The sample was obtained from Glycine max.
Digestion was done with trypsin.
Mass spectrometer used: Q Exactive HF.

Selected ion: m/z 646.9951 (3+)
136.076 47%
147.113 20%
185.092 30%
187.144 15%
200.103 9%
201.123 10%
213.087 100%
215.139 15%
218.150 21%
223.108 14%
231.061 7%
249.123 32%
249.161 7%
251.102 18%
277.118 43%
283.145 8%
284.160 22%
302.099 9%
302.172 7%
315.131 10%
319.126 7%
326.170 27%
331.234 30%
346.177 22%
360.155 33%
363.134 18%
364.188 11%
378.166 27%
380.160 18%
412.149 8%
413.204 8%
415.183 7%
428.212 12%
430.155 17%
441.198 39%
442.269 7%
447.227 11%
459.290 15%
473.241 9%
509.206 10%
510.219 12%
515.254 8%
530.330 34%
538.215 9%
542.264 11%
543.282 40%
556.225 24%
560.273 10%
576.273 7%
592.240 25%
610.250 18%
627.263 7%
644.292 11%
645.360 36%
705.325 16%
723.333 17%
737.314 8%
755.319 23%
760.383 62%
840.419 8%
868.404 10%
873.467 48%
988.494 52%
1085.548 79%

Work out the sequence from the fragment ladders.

The precursor, m/z 646.9951 with charge state 3+, has neutral mass 1937.963 Da.

y ladder (C-terminus first), start = water + proton (19.018):
y1 147.113: +128.095 = K
y2 218.150: +71.037 = A
y3 331.234: +113.084 = L/I
y4 459.290: +128.056 = Q
y5 530.330: +71.040 = A
y6 645.360: +115.030 = D
y7 760.383: +115.023 = D
y8 873.467: +113.084 = L/I
y9 988.494: +115.027 = D
y10 1085.548: +97.054 = P
End of the y ladder to MH+: 853.42 = an unresolved gap

b series read N-terminus first; origin at a proton (1.007):
b2 277.118: +276.111 = possibly E + F (order not shown)
b3 378.166: +101.048 = T

From b 378.166, y 1085.548 and the neutral mass: 476.26 = an unresolved gap

Together the steps give <gap 276.111>T<gap 476.26>PDLDDAQLAK, with each open stretch written as its mass. I and L are not distinguished.

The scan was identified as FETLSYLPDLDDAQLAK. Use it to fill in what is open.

276.111: FE, 276.111 by calculation
476.26: LSYL, 476.263 by calculation
Whole peptide: calculated 1937.962 Da, measured 1937.963.

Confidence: confident
Interpreted peaks: {"y1": 147.113, "y2": 218.150, "y3": 331.234, "y4": 459.290, "y5": 530.330, "y6": 645.360, "y7": 760.383, "y8": 873.467, "y9": 988.494, "y10": 1085.548, "y10 2+": 543.282, "b2": 277.118, "b3": 378.166, "y2-NH3": 201.123, "y4-NH3": 442.269, "b3-H2O": 360.155, "b4-H2O": 473.241, "b5-H2O": 560.273, "b6-H2O": 723.333, "a2": 249.123, "int. PD-CO": 185.092, "int. TL-CO": 187.144, "int. AQ": 200.103, "int. PD": 213.087, "int. TL": 215.139, "int. SY-CO": 223.108, "int. DD": 231.061, "int. SY": 251.102, "int. TLS-H2O": 284.160, "int. DDA": 302.099, "int. TLS": 302.172, "int. DAQ": 315.131, "int. LPD": 326.170, "int. LSY-H2O": 346.177, "int. LSY": 364.188, "int. LDDA": 415.183, "int. DAQL": 428.212, "int. DDAQ": 430.155, "int. PDLD": 441.198, "int. PDLDD": 556.225, "int. PDLDDA": 627.263, "imm(Y)": 136.076}